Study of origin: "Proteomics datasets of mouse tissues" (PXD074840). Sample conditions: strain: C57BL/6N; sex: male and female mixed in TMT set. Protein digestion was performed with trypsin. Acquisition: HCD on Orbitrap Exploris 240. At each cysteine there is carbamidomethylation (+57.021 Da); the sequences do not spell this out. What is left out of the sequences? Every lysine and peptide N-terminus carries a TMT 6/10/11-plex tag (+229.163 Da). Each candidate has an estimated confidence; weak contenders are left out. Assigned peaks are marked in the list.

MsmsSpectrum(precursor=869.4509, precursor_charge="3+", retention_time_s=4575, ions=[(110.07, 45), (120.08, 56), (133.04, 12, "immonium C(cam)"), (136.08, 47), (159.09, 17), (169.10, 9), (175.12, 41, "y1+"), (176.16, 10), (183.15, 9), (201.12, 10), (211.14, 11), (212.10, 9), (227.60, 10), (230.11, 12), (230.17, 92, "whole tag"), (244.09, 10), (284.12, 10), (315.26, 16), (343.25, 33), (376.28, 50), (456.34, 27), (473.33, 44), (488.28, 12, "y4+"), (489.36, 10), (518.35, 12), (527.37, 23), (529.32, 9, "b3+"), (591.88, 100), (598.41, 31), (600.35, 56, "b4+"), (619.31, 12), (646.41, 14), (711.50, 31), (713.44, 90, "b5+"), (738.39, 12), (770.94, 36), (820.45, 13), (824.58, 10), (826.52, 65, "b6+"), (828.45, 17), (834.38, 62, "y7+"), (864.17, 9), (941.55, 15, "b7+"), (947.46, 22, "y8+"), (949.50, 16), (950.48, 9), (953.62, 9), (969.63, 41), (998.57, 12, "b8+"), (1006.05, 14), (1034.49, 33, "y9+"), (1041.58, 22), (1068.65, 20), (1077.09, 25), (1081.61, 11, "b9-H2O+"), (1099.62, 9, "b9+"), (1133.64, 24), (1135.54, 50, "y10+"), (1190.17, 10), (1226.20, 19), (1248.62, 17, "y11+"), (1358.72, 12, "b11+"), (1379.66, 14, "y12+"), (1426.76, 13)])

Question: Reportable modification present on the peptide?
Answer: Yes. On the peptide: deamidation on N7.

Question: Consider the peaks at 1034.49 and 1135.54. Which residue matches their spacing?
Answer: The spacing comes out at 101.05. That corresponds to threonine (T), residue mass 101.05.

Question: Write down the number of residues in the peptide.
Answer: Residue count: 22.

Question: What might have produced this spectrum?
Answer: EGLALIN(deam)GTQMITSLGCEALER
Estimated confidence: 0.99